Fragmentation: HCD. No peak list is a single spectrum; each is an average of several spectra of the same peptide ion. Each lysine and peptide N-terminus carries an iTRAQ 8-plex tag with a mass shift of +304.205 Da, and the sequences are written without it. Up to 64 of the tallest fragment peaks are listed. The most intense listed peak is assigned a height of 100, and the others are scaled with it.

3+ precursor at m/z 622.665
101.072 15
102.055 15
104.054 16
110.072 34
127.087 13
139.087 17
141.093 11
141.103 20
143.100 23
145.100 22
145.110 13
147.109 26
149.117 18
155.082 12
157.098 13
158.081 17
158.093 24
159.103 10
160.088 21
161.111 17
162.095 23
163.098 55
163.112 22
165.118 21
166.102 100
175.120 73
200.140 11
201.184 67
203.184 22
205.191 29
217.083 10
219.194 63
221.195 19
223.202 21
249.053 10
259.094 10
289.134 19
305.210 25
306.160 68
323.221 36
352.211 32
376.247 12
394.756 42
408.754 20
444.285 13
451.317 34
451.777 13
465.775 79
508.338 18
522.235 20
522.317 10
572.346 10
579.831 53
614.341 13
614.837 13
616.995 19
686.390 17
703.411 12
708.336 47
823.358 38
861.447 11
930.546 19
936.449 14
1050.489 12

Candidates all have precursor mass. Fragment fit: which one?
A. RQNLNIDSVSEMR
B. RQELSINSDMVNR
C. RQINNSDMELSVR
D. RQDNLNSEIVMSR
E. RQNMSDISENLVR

A, namely RQNLNIDSVSEMR. Tally of matched b and y ions: 14 for A, 1 for B, 6 for C, 1 for D and 3 for E.

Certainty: 0.99
Matched peaks: Q immonium (101.072); E immonium (102.055); M immonium (104.054); y1-17 (158.093); y1 (175.120); y2-17 (289.134); intact tag (305.210); y2 (306.160); b3^2 (352.211); b4^2 (408.754); b5^2 (465.775); y4 (522.235); b6^2 (522.317); b2-17 (572.346); b7^2 (579.831); b8-18^2 (614.341); b8-17^2 (614.837); prec-17^3 (616.995); b3-17 (686.390); b3 (703.411); y6 (708.336); y7 (823.358); b5 (930.546); y8 (936.449); y9 (1050.489)